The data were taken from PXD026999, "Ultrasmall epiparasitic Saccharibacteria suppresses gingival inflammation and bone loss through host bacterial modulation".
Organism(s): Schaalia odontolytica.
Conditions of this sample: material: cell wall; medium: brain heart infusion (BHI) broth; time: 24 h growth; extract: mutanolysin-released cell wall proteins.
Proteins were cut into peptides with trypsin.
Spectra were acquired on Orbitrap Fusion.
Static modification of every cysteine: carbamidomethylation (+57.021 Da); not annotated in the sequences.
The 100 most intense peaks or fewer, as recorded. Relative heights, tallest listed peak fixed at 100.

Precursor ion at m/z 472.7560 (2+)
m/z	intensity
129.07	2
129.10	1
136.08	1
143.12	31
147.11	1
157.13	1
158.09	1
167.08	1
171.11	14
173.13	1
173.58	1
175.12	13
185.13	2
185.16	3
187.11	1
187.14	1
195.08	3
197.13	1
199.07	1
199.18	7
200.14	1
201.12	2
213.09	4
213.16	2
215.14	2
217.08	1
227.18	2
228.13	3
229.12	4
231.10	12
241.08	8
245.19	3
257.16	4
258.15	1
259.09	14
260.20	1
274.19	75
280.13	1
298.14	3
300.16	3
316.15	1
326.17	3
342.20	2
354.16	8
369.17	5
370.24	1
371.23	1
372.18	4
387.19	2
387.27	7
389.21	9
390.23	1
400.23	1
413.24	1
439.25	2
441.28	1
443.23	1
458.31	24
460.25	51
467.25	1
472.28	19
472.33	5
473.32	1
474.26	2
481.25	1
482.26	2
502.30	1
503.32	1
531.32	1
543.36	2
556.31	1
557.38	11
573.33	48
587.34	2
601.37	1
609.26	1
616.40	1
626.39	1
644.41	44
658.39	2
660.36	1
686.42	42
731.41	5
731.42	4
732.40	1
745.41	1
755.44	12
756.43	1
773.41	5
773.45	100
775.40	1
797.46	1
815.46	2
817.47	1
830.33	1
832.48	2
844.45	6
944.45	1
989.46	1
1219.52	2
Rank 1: EELIADVR
Match probability: 99%
Elemental formula: C40H69N11O15; Mass error: -0.0 ppm; Backbone bonds with an ion: 7 of 7; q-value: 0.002; From protein: Phosphoribosylformylglycinamidine synthase subunit PurL (purL, A0A2I1HY97); Position in protein: 424-431
Annotation:
157.13 int IA-28
158.09 y1-17
175.12 y1
185.13 int IA
199.18 int LI-28
227.18 int LI
231.10 a2
241.08 b2-18
257.16 y2-17
259.09 b2
274.19 y2
300.16 int IAD
354.16 b3-18
372.18 b3
389.21 y3
413.24 int LIAD
443.23 y4-17
460.25 y4
467.25 b4-18
556.31 y5-17
573.33 y5
686.42 y6
815.46 y7